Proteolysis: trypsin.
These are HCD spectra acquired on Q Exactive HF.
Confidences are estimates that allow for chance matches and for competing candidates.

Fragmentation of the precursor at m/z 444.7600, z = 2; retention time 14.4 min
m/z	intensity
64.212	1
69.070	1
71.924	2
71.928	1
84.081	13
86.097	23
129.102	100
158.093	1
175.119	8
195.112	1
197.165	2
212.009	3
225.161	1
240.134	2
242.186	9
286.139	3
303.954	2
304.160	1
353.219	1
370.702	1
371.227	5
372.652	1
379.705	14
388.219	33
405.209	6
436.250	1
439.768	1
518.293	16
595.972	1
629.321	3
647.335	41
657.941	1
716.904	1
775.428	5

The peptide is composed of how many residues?
It contains 7 residues.

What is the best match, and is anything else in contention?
{"IKELTER": 0.99}

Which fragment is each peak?
immonium K-NH3	84.081
immonium L/I	86.097
y1-NH3	158.093
y1	175.119
b2-NH3	225.161
b2	242.186
y2	304.160
b3-H2O	353.219
b3	371.227
y6-NH3^2+	379.705
y6^2+	388.219
y3	405.209
precursor-NH3^2+	436.250
y4	518.293
y5-H2O	629.321
y5	647.335
y6	775.428

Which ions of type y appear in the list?
y1, y2, y3, y4, y5 and y6.